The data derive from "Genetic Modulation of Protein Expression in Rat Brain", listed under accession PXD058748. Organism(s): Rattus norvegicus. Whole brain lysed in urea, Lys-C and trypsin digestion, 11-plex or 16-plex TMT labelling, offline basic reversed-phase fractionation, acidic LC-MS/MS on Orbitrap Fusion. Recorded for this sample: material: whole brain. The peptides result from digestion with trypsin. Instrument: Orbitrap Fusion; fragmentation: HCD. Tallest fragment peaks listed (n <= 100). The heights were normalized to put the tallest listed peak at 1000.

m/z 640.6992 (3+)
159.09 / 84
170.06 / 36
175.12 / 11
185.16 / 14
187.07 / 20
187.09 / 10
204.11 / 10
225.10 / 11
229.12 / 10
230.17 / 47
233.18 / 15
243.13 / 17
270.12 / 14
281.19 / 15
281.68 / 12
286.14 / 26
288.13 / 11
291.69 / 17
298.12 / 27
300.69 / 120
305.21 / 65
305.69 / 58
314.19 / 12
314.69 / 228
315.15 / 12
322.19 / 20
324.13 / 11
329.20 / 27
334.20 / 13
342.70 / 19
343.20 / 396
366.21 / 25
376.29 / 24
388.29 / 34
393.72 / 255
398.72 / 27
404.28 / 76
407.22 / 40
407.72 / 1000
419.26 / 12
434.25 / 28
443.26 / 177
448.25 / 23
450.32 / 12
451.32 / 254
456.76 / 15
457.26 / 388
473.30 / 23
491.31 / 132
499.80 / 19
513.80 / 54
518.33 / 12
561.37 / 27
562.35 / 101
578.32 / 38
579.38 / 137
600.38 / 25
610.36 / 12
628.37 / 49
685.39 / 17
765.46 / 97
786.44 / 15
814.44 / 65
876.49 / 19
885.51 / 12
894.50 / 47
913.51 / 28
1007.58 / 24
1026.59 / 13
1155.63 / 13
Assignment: [TMTpro]-VSHGEVLEWQK[TMTpro]
Certainty: confident
Molecular formula: C75[13C]14H140N18[15N]4O24; Monoisotopic mass: 1919.0762 Da; Bonds covered: 10 of 10; From protein: Arsenite-resistance protein 2 (Srrt, A0A8I6AM26); Position in protein: 653-663; Measured neutral mass: 1919.076 Da
Interpreted peaks: {"159.09": "immonium W", "187.07": "internal GE", "225.10": "internal SH", "229.12": "internal EV", "243.13": "internal LE", "281.68": "y2-NH3(2+)", "286.14": "internal GEV", "305.21": "cleaved tag", "305.69": "b3-H2O(2+)", "314.69": "b3(2+)", "315.15": "internal WQ", "324.13": "internal HGE", "334.20": "b4-H2O(2+)", "343.20": "b4(2+)", "376.29": "a1", "398.72": "b5-H2O(2+)", "404.28": "b1", "407.72": "b5(2+)", "448.25": "b6-H2O(2+)", "451.32": "y1", "457.26": "b6(2+)", "473.30": "b2-H2O", "491.31": "b2", "513.80": "b7(2+)", "561.37": "y2-H2O", "562.35": "y2-NH3", "578.32": "b8(2+)", "579.38": "y2", "600.38": "a3", "610.36": "b3-H2O", "628.37": "b3", "685.39": "b4", "765.46": "y3", "786.44": "a5", "814.44": "b5", "876.49": "y4-H2O", "885.51": "a6", "894.50": "y4", "913.51": "b6", "1007.58": "y5", "1026.59": "b7", "1155.63": "b8"}